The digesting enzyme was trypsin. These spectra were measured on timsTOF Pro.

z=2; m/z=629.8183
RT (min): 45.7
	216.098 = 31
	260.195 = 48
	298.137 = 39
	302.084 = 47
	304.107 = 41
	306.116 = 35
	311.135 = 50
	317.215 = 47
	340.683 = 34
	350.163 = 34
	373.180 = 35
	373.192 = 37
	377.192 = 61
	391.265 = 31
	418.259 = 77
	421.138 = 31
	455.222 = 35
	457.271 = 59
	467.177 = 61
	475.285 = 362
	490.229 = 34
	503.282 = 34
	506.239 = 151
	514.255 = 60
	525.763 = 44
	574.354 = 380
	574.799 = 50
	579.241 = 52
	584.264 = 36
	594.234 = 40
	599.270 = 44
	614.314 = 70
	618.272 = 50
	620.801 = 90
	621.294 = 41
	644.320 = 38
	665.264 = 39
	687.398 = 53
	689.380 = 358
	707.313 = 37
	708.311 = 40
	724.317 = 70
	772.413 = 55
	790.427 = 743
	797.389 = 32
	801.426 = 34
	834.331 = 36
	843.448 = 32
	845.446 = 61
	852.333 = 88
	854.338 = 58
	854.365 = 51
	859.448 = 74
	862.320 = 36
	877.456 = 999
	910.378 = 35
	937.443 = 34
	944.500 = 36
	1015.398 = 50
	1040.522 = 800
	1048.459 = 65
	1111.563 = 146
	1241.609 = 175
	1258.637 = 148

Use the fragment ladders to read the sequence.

Given a precursor m/z of 629.8183 and a charge of 2+, the neutral mass equals 1257.622 Da.

From a start of water plus a proton (19.018), the y ions read from the C-terminal end:
y2 260.195: +241.177 = possibly K + L/I (order not shown)
y3 317.215: +57.020 = G
y4 418.259: +101.044 = T
y5 475.285: +57.026 = G
y6 574.354: +99.069 = V
y7 689.380: +115.026 = D
y8 790.427: +101.047 = T
y9 877.456: +87.029 = S
y10 1040.522: +163.066 = Y
y11 1111.563: +71.041 = A
Delta (MH+ - last y): 147.07 = F

These steps get as far as FAYSTDVGTG[241.177], leaving the gaps open.

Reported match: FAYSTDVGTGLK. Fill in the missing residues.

241.177 Da is LK, whose residues add up to 241.179.
Whole peptide: calculated 1257.624 Da, measured 1257.622.

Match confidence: 0.99
Fragment assignments: 216.098 internal-GTG | 260.195 y2 | 317.215 y3 | 418.259 y4 | 457.271 y5-H2O | 467.177 internal-YSTD | 475.285 y5 | 574.354 y6 | 620.801 parent-H2O++ | 621.294 parent-NH3++ | 689.380 y7 | 772.413 y8-H2O | 790.427 y8 | 859.448 y9-H2O | 877.456 y9 | 1040.522 y10 | 1111.563 y11